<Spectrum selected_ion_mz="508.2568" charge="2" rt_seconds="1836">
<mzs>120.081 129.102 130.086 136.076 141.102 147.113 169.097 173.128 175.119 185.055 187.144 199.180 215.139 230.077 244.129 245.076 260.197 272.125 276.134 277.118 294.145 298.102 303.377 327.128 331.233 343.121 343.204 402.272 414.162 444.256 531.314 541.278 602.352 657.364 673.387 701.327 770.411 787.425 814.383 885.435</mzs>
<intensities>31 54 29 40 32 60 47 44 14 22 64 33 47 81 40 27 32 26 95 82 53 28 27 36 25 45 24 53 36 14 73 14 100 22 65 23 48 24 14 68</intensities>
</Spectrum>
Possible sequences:
1. (ac)-ADNAAEAALK - 0.99
Intensity explained: 44%
Cleavages seen: 8 of 9
Protein match: Long-chain-fatty-acid--CoA ligase (ACSL1, A0A2B4SW88)
Position in protein: 2-11
Species: Stylophora pistillata
Precursor neutral mass: 1014.499 Da
Peak assignments: y1-H2O (129.102), y1-NH3 (130.086), y1 (147.113), y2 (260.197), internal-AAE (272.125), y3 (331.233), b3 (343.121), y4 (402.272), b4 (414.162), y5 (531.314), y6 (602.352), y7 (673.387), y8-NH3 (770.411), y8 (787.425), y9-NH3 (885.435)

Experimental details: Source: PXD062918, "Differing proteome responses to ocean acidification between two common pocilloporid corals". In terms of species, the sample is from Stylophora pistillata. The study asks how two pocilloporid corals, Stylophora pistillata and Pocillopora damicornis, adjust their proteomes to ocean acidification. Colonies were kept for about two months in seawater at control (~480 ppm), moderate (~940 ppm) or high (~2800 ppm) pCO2, and whole-body tissue was analysed by label-free quantitative proteomics with three or more replicates per species and treatment. Recorded for this sample: material: whole body tissue; treatment: seawater pCO2 ~480 ppm (control); time: 62 days; medium: seawater at 28 C; method: Q Exactive HF, label-free. The proteins had been digested by trypsin. Fragmentation = HCD.